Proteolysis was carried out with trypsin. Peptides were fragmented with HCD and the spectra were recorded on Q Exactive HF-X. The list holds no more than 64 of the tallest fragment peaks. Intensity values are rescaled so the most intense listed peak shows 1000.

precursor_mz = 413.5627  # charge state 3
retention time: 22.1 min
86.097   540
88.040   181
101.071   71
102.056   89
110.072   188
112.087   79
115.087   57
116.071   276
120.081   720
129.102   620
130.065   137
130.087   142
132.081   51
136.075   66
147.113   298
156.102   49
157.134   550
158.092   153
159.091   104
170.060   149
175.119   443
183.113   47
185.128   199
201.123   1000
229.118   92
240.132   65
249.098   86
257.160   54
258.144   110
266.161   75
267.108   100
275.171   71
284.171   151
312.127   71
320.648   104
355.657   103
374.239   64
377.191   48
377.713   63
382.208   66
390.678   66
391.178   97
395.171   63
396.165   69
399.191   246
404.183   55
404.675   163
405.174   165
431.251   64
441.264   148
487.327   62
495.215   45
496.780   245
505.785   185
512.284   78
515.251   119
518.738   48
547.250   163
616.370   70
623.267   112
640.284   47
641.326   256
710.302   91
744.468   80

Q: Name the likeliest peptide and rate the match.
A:
1. DIEHKELVQK | confident, 99%

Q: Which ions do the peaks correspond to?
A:
- immonium L/I, 86.097
- a1, 88.040
- immonium Q, 101.071
- immonium E, 102.056
- immonium H, 110.072
- y1-H2O, 129.102
- y1-NH3, 130.087
- y1, 147.113
- a2, 201.123
- b2, 229.118
- y2-H2O, 257.160
- y2-NH3, 258.144
- y2, 275.171
- y3, 374.239
- y7^2, 441.264
- y4, 487.327
- b4, 495.215
- y8-H2O^2, 496.780
- y8^2, 505.785
- y5, 616.370
- y6, 744.468

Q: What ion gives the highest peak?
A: That's a2 at m/z 201.123, in other words the first 2 residues (DI), charge 1+, minus CO.

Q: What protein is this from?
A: Golgin subfamily A member 4 (GOLGA4, Q13439), residues 1556 to 1565.

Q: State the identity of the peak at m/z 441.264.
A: The signal at m/z 441.264 corresponds to y7^2, namely the last 7 residues (HKELVQK), charge 2+.